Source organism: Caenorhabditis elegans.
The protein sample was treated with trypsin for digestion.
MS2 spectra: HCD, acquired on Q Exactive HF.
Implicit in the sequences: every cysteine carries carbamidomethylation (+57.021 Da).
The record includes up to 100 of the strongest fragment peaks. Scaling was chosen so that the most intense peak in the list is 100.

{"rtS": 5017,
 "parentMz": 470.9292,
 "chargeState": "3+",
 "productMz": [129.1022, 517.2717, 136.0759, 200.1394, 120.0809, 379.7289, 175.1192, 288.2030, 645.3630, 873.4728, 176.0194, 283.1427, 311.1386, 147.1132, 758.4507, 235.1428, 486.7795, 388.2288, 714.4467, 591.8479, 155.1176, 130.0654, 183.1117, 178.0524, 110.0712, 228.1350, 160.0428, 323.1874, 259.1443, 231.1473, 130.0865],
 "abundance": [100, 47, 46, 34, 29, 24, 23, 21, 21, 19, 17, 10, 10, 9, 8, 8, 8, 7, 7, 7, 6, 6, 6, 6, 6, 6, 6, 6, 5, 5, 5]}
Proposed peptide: KFYVDLKENVR
Confidence in the match: 0.99
Modified residues: none
Calculated mass: 1409.7667 Da
Bonds covered: 7 of 10
Protein: Transcriptional activator plp-1 (plp-1, Q94230)
Residues: 103-113
Protein's organism: Caenorhabditis elegans
Neutral mass: 1409.766 Da
Stretches of unproven order: K1-Y3, N9-V10
Fragment matches: 517.2717 = y4; 136.0759 = imm Y; 120.0809 = imm F; 379.7289 = y6^2; 175.1192 = y1; 645.3630 = y5; 873.4728 = y7; 283.1427 = int(FY-CO); 311.1386 = int(FY); 758.4507 = y6; 486.7795 = y8^2; 388.2288 = y3; 323.1874 = y5^2; 259.1443 = y4^2